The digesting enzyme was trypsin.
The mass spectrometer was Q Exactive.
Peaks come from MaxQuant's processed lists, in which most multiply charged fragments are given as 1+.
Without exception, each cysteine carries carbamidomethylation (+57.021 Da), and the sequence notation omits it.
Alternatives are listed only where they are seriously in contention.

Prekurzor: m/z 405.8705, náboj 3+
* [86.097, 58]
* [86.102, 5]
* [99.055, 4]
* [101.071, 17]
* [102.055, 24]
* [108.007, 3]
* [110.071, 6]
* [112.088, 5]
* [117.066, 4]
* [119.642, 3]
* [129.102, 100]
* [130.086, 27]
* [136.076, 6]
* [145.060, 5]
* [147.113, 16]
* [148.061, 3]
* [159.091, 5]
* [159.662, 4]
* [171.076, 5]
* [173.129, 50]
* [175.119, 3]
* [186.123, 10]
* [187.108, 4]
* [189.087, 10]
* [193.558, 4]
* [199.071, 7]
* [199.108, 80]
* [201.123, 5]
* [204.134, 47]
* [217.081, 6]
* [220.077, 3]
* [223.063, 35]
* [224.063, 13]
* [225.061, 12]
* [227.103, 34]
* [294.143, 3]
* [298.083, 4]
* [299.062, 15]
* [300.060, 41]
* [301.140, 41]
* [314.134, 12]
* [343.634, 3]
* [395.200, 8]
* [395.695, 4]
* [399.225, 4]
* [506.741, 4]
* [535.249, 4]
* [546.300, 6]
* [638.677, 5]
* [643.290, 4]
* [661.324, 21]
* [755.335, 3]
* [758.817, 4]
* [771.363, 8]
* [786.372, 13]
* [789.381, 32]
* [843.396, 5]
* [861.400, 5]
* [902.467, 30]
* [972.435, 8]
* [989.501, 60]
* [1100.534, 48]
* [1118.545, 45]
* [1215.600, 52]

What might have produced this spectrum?
* PESLQDRGEGK: secure, 99%

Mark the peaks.
129.102 (y1-H2O), 199.108 (a2), 989.501 (y9), 86.097 (imm L/I), 1215.600 (parent), 173.129 (int(SL-CO)), 1100.534 (y10-H2O), 204.134 (y2), 1118.545 (y10), 227.103 (b2), 789.381 (y7), 902.467 (y8), 130.086 (y1-NH3), 102.055 (imm E), 661.324 (y6), 101.071 (imm Q), 147.113 (y1), 314.134 (b3), 189.087 (int(ES-CO)), 186.123 (y2-H2O), 395.200 (y7 2+), 199.071 (int(ES-H2O)), 217.081 (int(ES)), 546.300 (y5), 201.123 (int(SL)), 112.088 (imm R-NH3), 506.741 (b9 2+), 535.249 (b10 2+), 187.108 (y2-NH3)

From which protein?
Plasma protease C1 inhibitor (SERPING1, P05155), residues 34 to 44.